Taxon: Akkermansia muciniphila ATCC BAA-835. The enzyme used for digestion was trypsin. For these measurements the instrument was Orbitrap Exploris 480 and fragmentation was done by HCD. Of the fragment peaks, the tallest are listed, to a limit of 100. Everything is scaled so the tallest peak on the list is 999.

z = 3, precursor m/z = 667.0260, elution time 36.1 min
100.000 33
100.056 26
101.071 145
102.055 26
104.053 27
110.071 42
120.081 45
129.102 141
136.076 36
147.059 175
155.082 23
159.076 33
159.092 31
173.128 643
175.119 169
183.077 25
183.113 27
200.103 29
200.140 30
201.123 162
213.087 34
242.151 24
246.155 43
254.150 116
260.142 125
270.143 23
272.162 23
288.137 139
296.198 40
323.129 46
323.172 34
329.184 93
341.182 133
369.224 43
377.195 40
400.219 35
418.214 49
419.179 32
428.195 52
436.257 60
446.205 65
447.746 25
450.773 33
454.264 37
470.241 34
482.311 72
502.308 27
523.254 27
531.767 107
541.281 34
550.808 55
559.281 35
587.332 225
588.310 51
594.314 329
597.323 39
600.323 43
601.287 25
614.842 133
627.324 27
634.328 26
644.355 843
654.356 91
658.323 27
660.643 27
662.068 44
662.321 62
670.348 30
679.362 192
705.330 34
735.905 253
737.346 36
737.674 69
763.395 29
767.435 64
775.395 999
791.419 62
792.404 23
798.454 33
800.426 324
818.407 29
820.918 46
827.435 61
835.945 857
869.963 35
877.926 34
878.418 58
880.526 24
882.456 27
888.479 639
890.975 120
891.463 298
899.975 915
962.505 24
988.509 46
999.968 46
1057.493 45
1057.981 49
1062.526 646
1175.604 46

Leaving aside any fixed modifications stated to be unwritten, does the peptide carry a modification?
No, none to report.

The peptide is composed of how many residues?
17 residues in total.

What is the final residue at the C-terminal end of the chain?
Arginine, written R.

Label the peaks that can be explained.
- imm. Q, 101.071
- imm. E, 102.055
- a_2, 173.128
- y_1, 175.119
- b_2-H2O, 183.113
- b_2, 201.123
- b_3, 329.184
- b_4, 400.219
- y_7^2, 450.773
- y_4, 502.308
- y_9^2, 550.808
- y_10^2, 614.842
- y_11^2, 679.362
- y_12^2, 735.905
- y_13-H2O^2, 791.419
- y_13^2, 800.426
- y_14-NH3^2, 827.435
- y_14^2, 835.945
- y_15-H2O^2, 890.975
- y_15-NH3^2, 891.463
- y_15^2, 899.975

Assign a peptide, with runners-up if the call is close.
SIQAELEQAERELAQKR (high)

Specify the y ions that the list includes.
y1, y4, y7, y9, y10, y11, y12, y13, y14 and y15.

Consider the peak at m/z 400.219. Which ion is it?
The peak at m/z 400.219 comes from b_4, that is, the first 4 residues (SIQA), charge 1+.

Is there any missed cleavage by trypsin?
2 in total, after R11 and K16.

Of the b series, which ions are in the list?
b2, b3 and b4.